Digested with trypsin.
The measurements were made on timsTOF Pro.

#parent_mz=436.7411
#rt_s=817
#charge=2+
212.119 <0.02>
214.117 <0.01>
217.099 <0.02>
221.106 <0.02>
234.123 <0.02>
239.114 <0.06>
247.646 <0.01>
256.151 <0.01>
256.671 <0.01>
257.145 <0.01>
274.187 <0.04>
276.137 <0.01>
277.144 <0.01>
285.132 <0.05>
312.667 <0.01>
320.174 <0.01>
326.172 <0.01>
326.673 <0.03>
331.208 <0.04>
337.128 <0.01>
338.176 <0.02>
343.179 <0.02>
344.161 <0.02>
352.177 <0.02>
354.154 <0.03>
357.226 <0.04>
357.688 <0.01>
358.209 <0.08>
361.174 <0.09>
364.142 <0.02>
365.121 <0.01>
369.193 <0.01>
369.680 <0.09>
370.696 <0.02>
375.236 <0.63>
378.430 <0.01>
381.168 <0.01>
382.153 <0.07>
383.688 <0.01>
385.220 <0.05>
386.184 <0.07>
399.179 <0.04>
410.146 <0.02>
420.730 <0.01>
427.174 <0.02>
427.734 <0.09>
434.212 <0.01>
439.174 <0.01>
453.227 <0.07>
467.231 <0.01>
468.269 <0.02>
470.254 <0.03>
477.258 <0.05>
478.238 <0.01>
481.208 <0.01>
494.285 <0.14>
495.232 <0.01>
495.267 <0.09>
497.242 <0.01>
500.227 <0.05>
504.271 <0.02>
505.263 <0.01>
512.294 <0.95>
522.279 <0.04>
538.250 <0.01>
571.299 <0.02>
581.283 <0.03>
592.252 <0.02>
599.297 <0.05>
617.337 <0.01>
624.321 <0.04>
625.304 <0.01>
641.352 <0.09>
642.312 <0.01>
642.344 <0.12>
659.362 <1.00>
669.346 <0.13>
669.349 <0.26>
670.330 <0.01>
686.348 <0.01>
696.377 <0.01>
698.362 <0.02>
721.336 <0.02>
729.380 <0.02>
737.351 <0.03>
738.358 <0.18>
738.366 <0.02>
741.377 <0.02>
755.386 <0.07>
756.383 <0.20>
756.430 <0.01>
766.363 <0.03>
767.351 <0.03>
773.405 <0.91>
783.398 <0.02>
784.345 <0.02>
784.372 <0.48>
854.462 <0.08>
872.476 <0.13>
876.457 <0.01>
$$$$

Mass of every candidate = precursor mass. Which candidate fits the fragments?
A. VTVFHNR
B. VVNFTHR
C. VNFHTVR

C, that is, VNFHTVR. Matched b and y ion counts: 2 for A, 2 for B and 8 for C.

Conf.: confident, 99%
Fragment annotation:
| m/z | ion |
|---|---|
| 214.117 | b2 |
| 239.114 | internal HT |
| 247.646 | y4-H2O²⁺ |
| 274.187 | y2 |
| 343.179 | b3-H2O |
| 344.161 | b3-NH3 |
| 357.226 | y3-H2O |
| 358.209 | y3-NH3 |
| 375.236 | y3 |
| 386.184 | internal FHT |
| 399.179 | internal NFH |
| 427.734 | precursor-H2O²⁺ |
| 494.285 | y4-H2O |
| 495.267 | y4-NH3 |
| 500.227 | internal NFHT |
| 512.294 | y4 |
| 571.299 | a5 |
| 581.283 | b5-H2O |
| 599.297 | b5 |
| 641.352 | y5-H2O |
| 659.362 | y5 |
| 698.362 | b6 |
| 756.383 | y6-NH3 |
| 773.405 | y6 |
| 872.476 | precursor |